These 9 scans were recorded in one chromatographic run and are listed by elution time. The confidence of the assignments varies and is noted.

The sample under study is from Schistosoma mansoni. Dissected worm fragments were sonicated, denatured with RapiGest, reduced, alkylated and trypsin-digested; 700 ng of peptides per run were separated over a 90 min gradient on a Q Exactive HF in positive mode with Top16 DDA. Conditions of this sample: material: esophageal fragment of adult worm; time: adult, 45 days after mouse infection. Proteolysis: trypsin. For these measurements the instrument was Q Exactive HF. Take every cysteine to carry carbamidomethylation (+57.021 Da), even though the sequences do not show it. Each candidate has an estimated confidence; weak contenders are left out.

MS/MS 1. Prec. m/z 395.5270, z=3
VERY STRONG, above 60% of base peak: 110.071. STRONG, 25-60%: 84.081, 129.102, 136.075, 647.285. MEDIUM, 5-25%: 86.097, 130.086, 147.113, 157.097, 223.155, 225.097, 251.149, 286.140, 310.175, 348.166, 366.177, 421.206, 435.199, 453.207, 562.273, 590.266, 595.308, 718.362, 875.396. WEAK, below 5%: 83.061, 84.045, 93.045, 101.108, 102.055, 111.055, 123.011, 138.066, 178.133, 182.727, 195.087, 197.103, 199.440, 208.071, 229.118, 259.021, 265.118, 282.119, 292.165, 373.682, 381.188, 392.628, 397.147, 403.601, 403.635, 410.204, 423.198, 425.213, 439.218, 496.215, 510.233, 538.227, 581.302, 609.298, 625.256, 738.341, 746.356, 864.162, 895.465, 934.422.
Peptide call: HLDAMQLNDK
Posterior probability: 70%
Measured neutral mass: 1183.559 Da
Peaks accounted for: immonium Q-17 at 84.045, immonium K-17 at 84.081, immonium L/I at 86.097, immonium K at 101.108, immonium H at 110.071, y1-18 at 129.102, y1-17 at 130.086, y1 at 147.113, a2 at 223.155, b2 at 251.149, b3-18 at 348.166, b3 at 366.177, y7^2 at 410.204, y8 at 934.422

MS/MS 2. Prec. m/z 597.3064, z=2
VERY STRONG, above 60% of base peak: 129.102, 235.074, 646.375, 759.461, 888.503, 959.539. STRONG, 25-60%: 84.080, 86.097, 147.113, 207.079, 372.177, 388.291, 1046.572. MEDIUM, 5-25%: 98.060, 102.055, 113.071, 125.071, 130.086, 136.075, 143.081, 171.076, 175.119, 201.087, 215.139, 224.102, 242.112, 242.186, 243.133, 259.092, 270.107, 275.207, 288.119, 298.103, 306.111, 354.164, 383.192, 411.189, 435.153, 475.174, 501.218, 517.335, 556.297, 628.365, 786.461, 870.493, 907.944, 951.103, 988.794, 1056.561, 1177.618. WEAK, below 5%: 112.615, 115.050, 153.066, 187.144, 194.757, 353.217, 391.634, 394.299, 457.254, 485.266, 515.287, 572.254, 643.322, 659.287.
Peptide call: M[Oxidation]SAEIEELKK
Posterior probability: 99%
Precursor mass error: -2.3 ppm; Measured neutral mass: 1192.598 Da; Stretches of unproven order: none
Peaks accounted for: immonium K-17 at 84.080, immonium L/I at 86.097, immonium E at 102.055, y1-18 at 129.102, y1-17 at 130.086, y1 at 147.113, b2-64 at 171.076, AE internal at 201.087, a2 at 207.079, EI-28 internal at 215.139, b2 at 235.074, b3-64 at 242.112, LK internal at 242.186, EI internal at 243.133, EE internal at 259.092, SAE-18 internal at 270.107, y2 at 275.207, SAE internal at 288.119, b3 at 306.111, EIE-18 internal at 354.164, EIE internal at 372.177, y3 at 388.291, b4 at 435.153, EIEE internal at 501.218, y4 at 517.335, y5-18 at 628.365, y5 at 646.375, y6 at 759.461, y7-18 at 870.493, y7 at 888.503, y8 at 959.539, y9 at 1046.572

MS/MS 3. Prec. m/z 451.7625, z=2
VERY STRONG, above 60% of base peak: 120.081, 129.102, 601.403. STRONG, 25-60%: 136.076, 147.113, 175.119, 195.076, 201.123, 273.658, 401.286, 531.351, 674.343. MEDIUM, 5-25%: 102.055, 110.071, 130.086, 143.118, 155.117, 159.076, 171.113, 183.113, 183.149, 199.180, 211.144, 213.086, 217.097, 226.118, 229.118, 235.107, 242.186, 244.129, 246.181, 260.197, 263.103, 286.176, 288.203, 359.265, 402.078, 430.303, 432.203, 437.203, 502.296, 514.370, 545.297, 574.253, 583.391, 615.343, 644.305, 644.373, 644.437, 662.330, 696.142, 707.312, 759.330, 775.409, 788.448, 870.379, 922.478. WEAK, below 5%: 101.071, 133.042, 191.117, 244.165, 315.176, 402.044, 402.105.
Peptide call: EELTAIVK
Posterior probability: 90%
Precursor mass error: -1.8 ppm; Measured neutral mass: 901.510 Da; Stretches of unproven order: none
Peaks accounted for: a1 at 102.055, y1-18 at 129.102, y1-17 at 130.086, y1 at 147.113, y2 at 246.181, y3 at 359.265, y4 at 430.303, y5 at 531.351, y6 at 644.437

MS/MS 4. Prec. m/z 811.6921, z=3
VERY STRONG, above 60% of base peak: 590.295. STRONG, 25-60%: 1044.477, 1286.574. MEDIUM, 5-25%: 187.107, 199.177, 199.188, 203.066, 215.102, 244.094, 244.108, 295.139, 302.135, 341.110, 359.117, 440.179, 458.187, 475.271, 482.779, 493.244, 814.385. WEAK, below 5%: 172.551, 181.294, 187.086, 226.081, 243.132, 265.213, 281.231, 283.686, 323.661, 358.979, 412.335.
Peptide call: VDSSSVGWDDVNQTESHPSQMK
Posterior probability: 90%
Precursor mass error: -0.2 ppm; Measured neutral mass: 2432.054 Da; Stretches of unproven order: V1-D2, S4-V11, N12-Q13, T14-E15, S16-H17, S19-K22
Peaks accounted for: a2 at 187.107, DS internal at 203.066, b2 at 215.102, GW internal at 244.108, b3 at 302.135, b5-18 at 458.187, y4 at 493.244, y5 at 590.295, y7 at 814.385, y9 at 1044.477, y11 at 1286.574

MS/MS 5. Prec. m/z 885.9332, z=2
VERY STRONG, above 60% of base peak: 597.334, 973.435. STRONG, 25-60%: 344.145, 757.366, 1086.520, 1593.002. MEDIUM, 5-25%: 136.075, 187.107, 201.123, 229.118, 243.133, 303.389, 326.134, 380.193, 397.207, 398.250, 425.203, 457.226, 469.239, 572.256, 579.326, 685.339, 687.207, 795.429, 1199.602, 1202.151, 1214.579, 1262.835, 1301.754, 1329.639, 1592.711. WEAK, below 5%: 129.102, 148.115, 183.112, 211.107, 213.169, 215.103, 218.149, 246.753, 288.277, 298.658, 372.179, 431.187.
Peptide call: EVDVEIISECPPGQAK
Posterior probability: 99%
Precursor mass error: +0.7 ppm; Measured neutral mass: 1769.852 Da; Stretches of unproven order: E1-V2, V4-E5, S8-E9, P11-Q14, A15-K16
Peaks accounted for: y1-18 at 129.102, VD-28 internal at 187.107, a2 at 201.123, b2-18 at 211.107, VD internal at 215.103, y2 at 218.149, b2 at 229.118, EI internal at 243.133, b3-18 at 326.134, b3 at 344.145, PPGQ internal at 380.193, b4-18 at 425.203, DVEI internal at 457.226, b5 at 572.256, y6 at 597.334, b6 at 685.339, y7 at 757.366, y9 at 973.435, y10 at 1086.520, y11 at 1199.602

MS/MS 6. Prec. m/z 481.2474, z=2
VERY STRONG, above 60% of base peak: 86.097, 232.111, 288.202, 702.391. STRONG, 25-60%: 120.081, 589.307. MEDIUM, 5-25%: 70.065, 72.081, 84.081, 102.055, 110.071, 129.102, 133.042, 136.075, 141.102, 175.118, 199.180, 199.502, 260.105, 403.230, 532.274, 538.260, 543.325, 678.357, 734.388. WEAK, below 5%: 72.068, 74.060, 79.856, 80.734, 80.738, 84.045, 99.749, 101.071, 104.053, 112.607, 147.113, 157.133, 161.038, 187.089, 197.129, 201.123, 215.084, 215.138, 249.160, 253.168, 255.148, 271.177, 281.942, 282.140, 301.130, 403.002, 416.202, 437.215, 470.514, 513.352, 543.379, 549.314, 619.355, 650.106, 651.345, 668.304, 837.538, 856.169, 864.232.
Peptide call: CVIWDLR
Posterior probability: 99%
Precursor mass error: -5.1 ppm; Measured neutral mass: 960.480 Da; Stretches of unproven order: C1-V2
Peaks accounted for: immonium V at 72.081, immonium L/I at 86.097, a1 at 133.042, y1 at 175.118, a2 at 232.111, b2 at 260.105, y2-17 at 271.177, y2 at 288.202, y3 at 403.230, y4 at 589.307, y5 at 702.391
Probably mixed in: ILHAGGEIITFDR, charge 3, m/z 481.26; its peaks: y3 at 437.215, y4 at 538.260, b6 at 549.314, y5 at 651.345, b7 at 678.357

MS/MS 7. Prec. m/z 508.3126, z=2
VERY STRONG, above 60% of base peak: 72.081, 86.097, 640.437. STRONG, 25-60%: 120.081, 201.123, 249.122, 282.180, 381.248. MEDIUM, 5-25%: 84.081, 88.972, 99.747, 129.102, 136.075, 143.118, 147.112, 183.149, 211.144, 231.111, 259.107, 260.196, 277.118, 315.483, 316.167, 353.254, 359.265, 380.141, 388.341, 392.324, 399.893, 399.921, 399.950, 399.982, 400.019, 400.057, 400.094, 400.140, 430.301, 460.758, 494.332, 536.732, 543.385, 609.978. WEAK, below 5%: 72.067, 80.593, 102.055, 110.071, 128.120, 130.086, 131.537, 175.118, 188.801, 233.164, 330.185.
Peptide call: EFVPLAVIK
Posterior probability: 99%
Precursor mass error: -0.7 ppm; Measured neutral mass: 1014.611 Da; Stretches of unproven order: E1-F2
Peaks accounted for: immonium V at 72.081, immonium K-17 at 84.081, immonium L/I at 86.097, a1 at 102.055, immonium F at 120.081, y1-18 at 129.102, y1-17 at 130.086, y1 at 147.112, PL-28 internal at 183.149, PL internal at 211.144, a2 at 249.122, b2-18 at 259.107, y2 at 260.196, b2 at 277.118, PLA internal at 282.180, y3 at 359.265, VPLA internal at 381.248, y4 at 430.301, PLAVI internal at 494.332, y5 at 543.385, y6 at 640.437

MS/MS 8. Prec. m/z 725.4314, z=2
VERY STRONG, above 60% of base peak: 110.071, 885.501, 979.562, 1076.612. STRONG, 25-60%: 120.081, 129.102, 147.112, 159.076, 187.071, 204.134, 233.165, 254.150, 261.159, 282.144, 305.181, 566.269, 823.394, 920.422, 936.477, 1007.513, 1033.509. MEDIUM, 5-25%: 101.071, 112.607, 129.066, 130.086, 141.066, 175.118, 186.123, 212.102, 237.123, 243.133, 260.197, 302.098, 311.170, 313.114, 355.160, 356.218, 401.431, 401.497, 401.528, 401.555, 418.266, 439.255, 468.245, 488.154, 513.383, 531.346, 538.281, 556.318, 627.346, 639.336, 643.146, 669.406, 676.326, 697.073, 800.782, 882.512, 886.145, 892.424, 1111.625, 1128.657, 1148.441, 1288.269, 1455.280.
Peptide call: IFIPPNVINGPLR
Posterior probability: 99%
Precursor mass error: -1.5 ppm; Measured neutral mass: 1448.848 Da; Stretches of unproven order: I1-F2, N6-V7, N9-L12
Peaks accounted for: immonium F at 120.081, y1 at 175.118, a2 at 233.165, b2 at 261.159, PNV internal at 311.170, y5 at 556.318, y6 at 669.406, y8 at 882.512, y9 at 979.562, y10 at 1076.612

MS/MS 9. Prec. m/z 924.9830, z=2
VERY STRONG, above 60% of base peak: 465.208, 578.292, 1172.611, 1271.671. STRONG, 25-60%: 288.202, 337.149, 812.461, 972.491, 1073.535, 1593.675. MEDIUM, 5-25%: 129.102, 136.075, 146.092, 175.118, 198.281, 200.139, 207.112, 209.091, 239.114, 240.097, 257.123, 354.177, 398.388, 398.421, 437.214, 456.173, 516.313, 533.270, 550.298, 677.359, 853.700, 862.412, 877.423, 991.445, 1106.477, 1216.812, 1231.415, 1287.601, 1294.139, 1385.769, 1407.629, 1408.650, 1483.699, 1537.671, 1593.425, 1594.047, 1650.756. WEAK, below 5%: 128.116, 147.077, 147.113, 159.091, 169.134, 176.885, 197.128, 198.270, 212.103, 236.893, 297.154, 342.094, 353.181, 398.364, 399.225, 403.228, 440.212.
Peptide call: [Gln->pyro-Glu]-QPQQIVVTCPAQIDIR
Posterior probability: 99%
Precursor mass error: -2.7 ppm; Measured neutral mass: 1847.951 Da; Stretches of unproven order: Q1-P2, P10-Q12
Peaks accounted for: y1 at 175.118, b2 at 209.091, QQ internal at 257.123, y2 at 288.202, PAQ internal at 297.154, b3 at 337.149, PQQ internal at 354.177, y3 at 403.228, a4 at 437.214, b4 at 465.208, y4 at 516.313, a5 at 550.298, b5 at 578.292, b6 at 677.359, y7 at 812.461, y8 at 972.491, y9 at 1073.535, y10 at 1172.611, y11 at 1271.671